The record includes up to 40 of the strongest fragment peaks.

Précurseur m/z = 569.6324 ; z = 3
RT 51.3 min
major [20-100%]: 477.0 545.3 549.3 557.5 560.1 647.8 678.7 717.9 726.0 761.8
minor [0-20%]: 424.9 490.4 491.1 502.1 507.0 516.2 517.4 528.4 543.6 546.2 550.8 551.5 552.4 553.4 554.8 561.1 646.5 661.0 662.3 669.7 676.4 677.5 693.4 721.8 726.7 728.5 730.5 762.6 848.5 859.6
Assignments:
* 517.4 = y4
* 646.5 = y5
* 848.5 = y7
* 424.9 = y7++
* 490.4 = y8++
* 669.7 = y12++
* 726.0 = y13++
* 761.8 = y14++
* 728.5 = b7
* 859.6 = b8
Sequence: K[Carbamidomethyl]AITDAAMMAEELKK [0.55] / [Carbamidomethyl]-KAITDAAMMAEELKK [0.30]
The fragments leave the site open.
Observed mass: 1705.875 Da

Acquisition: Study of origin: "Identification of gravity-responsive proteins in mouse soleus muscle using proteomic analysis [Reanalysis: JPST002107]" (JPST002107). Sample source (organism): Mus musculus. Proteins were cut into peptides with trypsin. Instrument of acquisition: LTQ Orbitrap Elite. Low-resolution MS/MS; allow 0.5 m/z on fragment masses.